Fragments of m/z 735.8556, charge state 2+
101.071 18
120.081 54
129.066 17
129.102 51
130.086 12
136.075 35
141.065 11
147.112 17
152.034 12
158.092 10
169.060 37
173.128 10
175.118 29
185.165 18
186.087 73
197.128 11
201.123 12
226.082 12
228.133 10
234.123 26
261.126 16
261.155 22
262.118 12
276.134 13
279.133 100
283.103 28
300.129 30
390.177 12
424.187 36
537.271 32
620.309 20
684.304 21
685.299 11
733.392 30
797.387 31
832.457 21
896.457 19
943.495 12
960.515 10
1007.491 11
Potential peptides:
* GQNFQVLM[Oxidation]IM[Dioxidation]NK: highly likely, 90%
Chemical formula: C62H103N17O20S2 | Monoisotopic mass: 1469.7007 Da | Intensity explained: 70% | Cleavages seen: 9 of 11 | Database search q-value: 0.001 | Protein match: Protein-glutamine gamma-glutamyltransferase E (TGM3, Q08188) | Protein's organism: Homo sapiens | Neutral mass: 1469.697 Da
Fragment ions: 101.071 -> imm Q, 120.081 -> imm F, 129.102 -> y1-H2O+, 130.086 -> y1-NH3+, 147.112 -> y1+, 158.092 -> a2+, 169.060 -> b2-NH3+, 186.087 -> b2+, 228.133 -> int(QV), 234.123 -> int(NF-CO), 261.126 -> int(LM[Oxidation]), 261.155 -> y2+, 262.118 -> int(NF), 276.134 -> int(FQ), 283.103 -> b3-NH3+, 300.129 -> b3+, 390.177 -> int(QNF), 424.187 -> y3+, 537.271 -> y4+, 620.309 -> y5-CH4SO+, 684.304 -> y5+, 733.392 -> y6-CH4SO+, 797.387 -> y6+, 832.457 -> y7-CH4SO+, 896.457 -> y7+, 960.515 -> y8-CH4SO+, 1007.491 -> y8-NH3+

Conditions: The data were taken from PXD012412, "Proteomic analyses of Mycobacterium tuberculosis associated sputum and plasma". The study covers Mycobacterium tuberculosis and Homo sapiens. Experimental condition: extract: FASP tryptic digest. The enzyme used for digestion was trypsin. Spectra from Q Exactive, fragmentation method HCD.